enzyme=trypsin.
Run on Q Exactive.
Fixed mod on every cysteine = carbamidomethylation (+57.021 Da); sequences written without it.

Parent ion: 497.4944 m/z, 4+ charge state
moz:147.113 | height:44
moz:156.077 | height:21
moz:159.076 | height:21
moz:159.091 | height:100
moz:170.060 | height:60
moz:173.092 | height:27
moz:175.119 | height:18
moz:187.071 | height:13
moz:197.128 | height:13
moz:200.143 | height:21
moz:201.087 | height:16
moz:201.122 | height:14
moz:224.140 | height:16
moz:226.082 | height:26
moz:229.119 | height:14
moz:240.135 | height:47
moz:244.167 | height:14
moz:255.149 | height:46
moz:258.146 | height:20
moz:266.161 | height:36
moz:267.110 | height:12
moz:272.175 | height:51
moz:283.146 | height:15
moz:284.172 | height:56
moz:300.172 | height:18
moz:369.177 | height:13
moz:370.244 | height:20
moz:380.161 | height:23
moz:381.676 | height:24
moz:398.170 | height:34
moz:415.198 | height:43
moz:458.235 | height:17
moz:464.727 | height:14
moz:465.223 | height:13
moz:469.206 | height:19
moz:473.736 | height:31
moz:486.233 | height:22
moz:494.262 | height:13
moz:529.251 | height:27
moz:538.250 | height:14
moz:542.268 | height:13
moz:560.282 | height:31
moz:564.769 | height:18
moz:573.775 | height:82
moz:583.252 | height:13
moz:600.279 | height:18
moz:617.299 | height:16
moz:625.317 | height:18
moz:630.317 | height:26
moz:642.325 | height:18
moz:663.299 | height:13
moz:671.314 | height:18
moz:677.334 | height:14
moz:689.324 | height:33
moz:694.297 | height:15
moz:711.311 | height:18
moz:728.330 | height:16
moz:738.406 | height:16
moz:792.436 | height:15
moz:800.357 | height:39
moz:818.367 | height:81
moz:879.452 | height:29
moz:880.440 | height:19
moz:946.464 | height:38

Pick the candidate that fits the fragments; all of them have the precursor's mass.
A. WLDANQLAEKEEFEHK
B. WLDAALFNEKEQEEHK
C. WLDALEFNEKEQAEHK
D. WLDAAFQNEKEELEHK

Answer A: WLDANQLAEKEEFEHK. Match counts for b and y ions: 14 for A, 5 for B, 6 for C and 6 for D.

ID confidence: 0.99
Peak labels: 147.113 (y(1)); 159.076 (internal-DA-CO); 159.091 (Imm-W); 173.092 (internal-AE-CO); 187.071 (internal-DA); 201.087 (internal-AE); 201.122 (internal-LD-CO); 229.119 (internal-LD); 240.135 (internal-EK-H2O); 258.146 (internal-EK); 266.161 (y(2)-H2O); 267.110 (internal-EH); 272.175 (a(2)); 284.172 (y(2)); 300.172 (b(2)); 415.198 (b(3)); 464.727 (y(7)-H2O++); 465.223 (y(7)-NH3++); 473.736 (y(7)++); 486.233 (b(4)); 529.251 (y(8)-H2O++); 542.268 (y(4)-H2O); 560.282 (y(4)); 564.769 (y(9)-H2O++); 573.775 (y(9)++); 583.252 (b(5)-NH3); 600.279 (b(5)); 630.317 (y(10)++); 671.314 (y(5)-H2O); 689.324 (y(5)); 711.311 (b(6)-NH3); 728.330 (b(6)); 800.357 (y(6)-H2O); 818.367 (y(6)); 946.464 (y(7))